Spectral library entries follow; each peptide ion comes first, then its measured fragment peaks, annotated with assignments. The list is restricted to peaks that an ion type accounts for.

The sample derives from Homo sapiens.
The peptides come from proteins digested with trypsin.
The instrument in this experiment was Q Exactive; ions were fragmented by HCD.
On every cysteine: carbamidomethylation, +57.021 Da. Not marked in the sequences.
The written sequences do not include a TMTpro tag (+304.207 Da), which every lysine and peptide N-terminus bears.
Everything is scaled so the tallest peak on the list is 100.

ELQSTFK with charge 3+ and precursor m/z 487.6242
m/z:101.0713, rel:18, ann:immonium Q / m/z:102.0552, rel:2, ann:immonium E / m/z:120.0809, rel:48, ann:immonium F / m/z:161.0920, rel:3, ann:int. ST-CO / m/z:171.0764, rel:4, ann:int. ST-H2O / m/z:189.0869, rel:1, ann:int. ST / m/z:242.1499, rel:1, ann:int. LQ / m/z:299.6966, rel:1, ann:y2^2
m/z:305.2140, rel:12, ann:intact tag / m/z:406.2620, rel:13, ann:a1 / m/z:434.2569, rel:100, ann:b1 / m/z:451.3197, rel:58, ann:y1 / m/z:519.3462, rel:11, ann:a2 / m/z:529.3303, rel:3, ann:b2-H2O / m/z:547.3408, rel:50, ann:b2 / m/z:598.3881, rel:24, ann:y2
m/z:647.4047, rel:3, ann:a3 / m/z:675.3994, rel:13, ann:b3 / m/z:699.4362, rel:4, ann:y3 / m/z:744.4211, rel:8, ann:b4-H2O / m/z:762.4324, rel:3, ann:b4 / m/z:786.4674, rel:3, ann:y4 / m/z:845.4695, rel:3, ann:b5-H2O
Conf.: 0.99

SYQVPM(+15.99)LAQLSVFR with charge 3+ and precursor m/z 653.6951
m/z:101.0714, rel:20, ann:immonium Q / m/z:120.0810, rel:16, ann:immonium F / m/z:136.0758, rel:32, ann:immonium Y / m/z:158.0923, rel:5, ann:y1-NH3 / m/z:169.1336, rel:4, ann:int. VP-CO / m/z:175.1190, rel:21, ann:y1 / m/z:197.1285, rel:6, ann:int. VP / m/z:200.1029, rel:7, ann:int. AQ
m/z:217.1004, rel:5, ann:int. PM(+15.99)-CO / m/z:245.0956, rel:50, ann:int. PM(+15.99) / m/z:305.1605, rel:9, ann:y2-NH3 / m/z:305.2140, rel:11, ann:intact tag / m/z:313.1863, rel:6, ann:int. LAQ / m/z:322.1879, rel:7, ann:y2 / m/z:358.1796, rel:12, ann:int. PM(+15.99)L / m/z:392.2466, rel:46, ann:b1
m/z:421.2557, rel:5, ann:y3 / m/z:508.2884, rel:16, ann:y4 / m/z:527.3156, rel:14, ann:a2 / m/z:537.3003, rel:8, ann:b2-H2O / m/z:555.3098, rel:47, ann:b2 / m/z:621.3722, rel:16, ann:y5 / m/z:655.3736, rel:22, ann:a3 / m/z:683.3684, rel:100, ann:b3
m/z:732.4039, rel:6, ann:y6-NH3 / m/z:749.4302, rel:26, ann:y6 / m/z:754.4401, rel:12, ann:a4 / m/z:782.4373, rel:34, ann:b4 / m/z:820.4672, rel:38, ann:y7 / m/z:933.5523, rel:36, ann:y8 / m/z:1016.5897, rel:18, ann:y9-CH4SO / m/z:1113.6420, rel:45, ann:y10-CH4SO
m/z:1177.6445, rel:4, ann:y10
Conf.: 0.99

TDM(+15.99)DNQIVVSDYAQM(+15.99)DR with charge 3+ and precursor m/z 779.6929
m/z:101.0712, rel:26, ann:immonium Q / m/z:136.0756, rel:24, ann:immonium Y / m/z:158.0922, rel:9, ann:y1-NH3 / m/z:175.1188, rel:67, ann:y1 / m/z:290.1453, rel:13, ann:y2 / m/z:305.2137, rel:10, ann:intact tag / m/z:366.1291, rel:10, ann:int. SDY / m/z:406.2617, rel:32, ann:b1
m/z:501.2407, rel:12, ann:y4-CH4SO / m/z:521.2885, rel:100, ann:b2 / m/z:565.2383, rel:9, ann:y4 / m/z:572.2781, rel:21, ann:y5-CH4SO / m/z:604.3255, rel:12, ann:b3-CH4SO / m/z:636.2756, rel:13, ann:y5 / m/z:668.3236, rel:50, ann:b3 / m/z:719.3536, rel:22, ann:b4-CH4SO
m/z:735.3409, rel:72, ann:y6-CH4SO / m/z:783.3508, rel:47, ann:b4 / m/z:799.3394, rel:20, ann:y6 / m/z:833.3992, rel:16, ann:b5-CH4SO / m/z:897.3936, rel:32, ann:b5 / m/z:937.4002, rel:71, ann:y8-CH4SO / m/z:961.4540, rel:20, ann:b6-CH4SO / m/z:997.4563, rel:9, ann:a6
m/z:1001.3983, rel:25, ann:y8 / m/z:1025.4520, rel:47, ann:b6 / m/z:1036.4685, rel:64, ann:y9-CH4SO / m/z:1100.4663, rel:19, ann:y9 / m/z:1135.5370, rel:68, ann:y10-CH4SO / m/z:1199.5366, rel:17, ann:y10 / m/z:1248.6212, rel:16, ann:y11-CH4SO
Conf.: 0.99

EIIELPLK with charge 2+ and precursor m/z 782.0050
m/z:102.0553, rel:12, ann:immonium E / m/z:183.1493, rel:9, ann:int. LP-CO / m/z:211.1440, rel:14, ann:int. LP / m/z:305.2141, rel:40, ann:intact tag / m/z:406.2620, rel:45, ann:a1 / m/z:434.2571, rel:87, ann:b1 / m/z:451.3199, rel:95, ann:y1 / m/z:500.3208, rel:8, ann:y6-NH3^2
m/z:519.3458, rel:34, ann:a2 / m/z:547.3411, rel:60, ann:b2 / m/z:564.4033, rel:7, ann:y2 / m/z:632.4299, rel:20, ann:a3 / m/z:660.4218, rel:30, ann:b3 / m/z:661.4579, rel:100, ann:y3 / m/z:761.4723, rel:10, ann:a4 / m/z:774.5402, rel:21, ann:y4
m/z:789.4676, rel:91, ann:b4 / m/z:874.5565, rel:7, ann:a5 / m/z:902.5515, rel:42, ann:b5
Conf.: 0.99

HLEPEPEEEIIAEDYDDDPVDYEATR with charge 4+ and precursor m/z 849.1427
m/z:102.0553, rel:16, ann:immonium E / m/z:136.0757, rel:56, ann:immonium Y / m/z:169.1335, rel:19, ann:int. PV-CO / m/z:173.0921, rel:8, ann:int. AT / m/z:175.1189, rel:18, ann:y1 / m/z:185.1284, rel:6, ann:int. IA / m/z:197.1285, rel:8, ann:int. PV / m/z:199.1076, rel:10, ann:int. EP-CO
m/z:201.0869, rel:11, ann:int. AE / m/z:227.1025, rel:29, ann:int. EP / m/z:241.0818, rel:5, ann:int. EE-H2O / m/z:245.0766, rel:6, ann:int. ED / m/z:251.1025, rel:23, ann:int. DY-CO / m/z:259.0925, rel:8, ann:int. EE / m/z:276.1667, rel:8, ann:y2 / m/z:279.0973, rel:14, ann:int. DY
m/z:305.2142, rel:6, ann:intact tag / m/z:312.1545, rel:16, ann:int. DPV / m/z:316.1136, rel:10, ann:int. AED / m/z:324.1551, rel:7, ann:int. PEP / m/z:342.7037, rel:7, ann:b3^2 / m/z:347.2036, rel:22, ann:y3 / m/z:356.1450, rel:27, ann:int. EPE / m/z:391.2296, rel:5, ann:b4^2
m/z:394.1243, rel:6, ann:int. DYD / m/z:414.2784, rel:7, ann:a1 / m/z:442.2738, rel:30, ann:b1 / m/z:453.1978, rel:5, ann:int. EPEP / m/z:455.7511, rel:17, ann:b5^2 / m/z:475.7305, rel:6, ann:y8^2 / m/z:476.2479, rel:14, ann:y4 / m/z:485.1877, rel:42, ann:int. EPEE
m/z:509.1513, rel:5, ann:int. DYDD / m/z:555.3570, rel:22, ann:b2 / m/z:568.7990, rel:18, ann:b7^2 / m/z:582.2406, rel:8, ann:y10-NH3^2 / m/z:598.2717, rel:9, ann:int. PEEEI / m/z:633.3201, rel:38, ann:b8^2 / m/z:639.3094, rel:48, ann:y5 / m/z:656.4049, rel:7, ann:a3
m/z:684.3997, rel:97, ann:b3 / m/z:688.8377, rel:6, ann:b9-H2O^2 / m/z:697.8412, rel:100, ann:b9^2 / m/z:711.2833, rel:15, ann:int. PEPEEE / m/z:754.3354, rel:31, ann:y6 / m/z:754.3873, rel:11, ann:b10^2 / m/z:754.8849, rel:12, ann:b10^2+i / m/z:853.4042, rel:14, ann:y7
m/z:882.5003, rel:6, ann:a5 / m/z:910.4951, rel:62, ann:b5 / m/z:950.4568, rel:81, ann:y8 / m/z:1065.4836, rel:10, ann:y9 / m/z:1180.5116, rel:9, ann:y10 / m/z:1295.5389, rel:12, ann:y11 / m/z:1394.6748, rel:6, ann:b9
Conf.: 0.99

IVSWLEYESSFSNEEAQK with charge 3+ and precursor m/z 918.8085
m/z:102.0553, rel:15, ann:immonium E / m/z:120.0810, rel:46, ann:immonium F / m/z:136.0757, rel:100, ann:immonium Y / m/z:159.0917, rel:31, ann:immonium W / m/z:202.0820, rel:8, ann:int. SN / m/z:207.1128, rel:9, ann:int. SF-CO / m/z:226.0822, rel:5, ann:int. NE-H2O / m/z:235.1078, rel:8, ann:int. SF
m/z:243.1340, rel:17, ann:int. LE / m/z:244.0928, rel:10, ann:int. NE / m/z:259.0928, rel:5, ann:int. EE / m/z:265.1183, rel:18, ann:int. EY-CO / m/z:274.1185, rel:5, ann:int. SW / m/z:275.1025, rel:8, ann:int. EY-H2O / m/z:293.1129, rel:26, ann:int. EY / m/z:305.2141, rel:26, ann:intact tag
m/z:331.1243, rel:8, ann:int. SNE / m/z:373.1335, rel:5, ann:int. NEE / m/z:390.3036, rel:21, ann:a1 / m/z:418.2985, rel:67, ann:b1 / m/z:451.3200, rel:86, ann:y1 / m/z:517.3671, rel:56, ann:b2 / m/z:561.3705, rel:6, ann:y2-H2O / m/z:562.3516, rel:19, ann:y2-NH3
m/z:579.3786, rel:42, ann:y2 / m/z:586.3885, rel:19, ann:b3-H2O / m/z:604.3994, rel:60, ann:b3 / m/z:650.4156, rel:49, ann:y3 / m/z:761.4444, rel:5, ann:y4-H2O / m/z:762.4860, rel:17, ann:a4 / m/z:772.4675, rel:26, ann:b4-H2O / m/z:779.4582, rel:28, ann:y4
m/z:790.4784, rel:78, ann:b4 / m/z:875.5677, rel:5, ann:a5 / m/z:903.5626, rel:46, ann:b5 / m/z:908.5021, rel:9, ann:y5 / m/z:1004.6124, rel:5, ann:a6 / m/z:1022.5427, rel:8, ann:y6 / m/z:1032.6053, rel:81, ann:b6 / m/z:1109.5758, rel:13, ann:y7
m/z:1195.6685, rel:11, ann:b7 / m/z:1324.7119, rel:9, ann:b8
Conf.: 0.99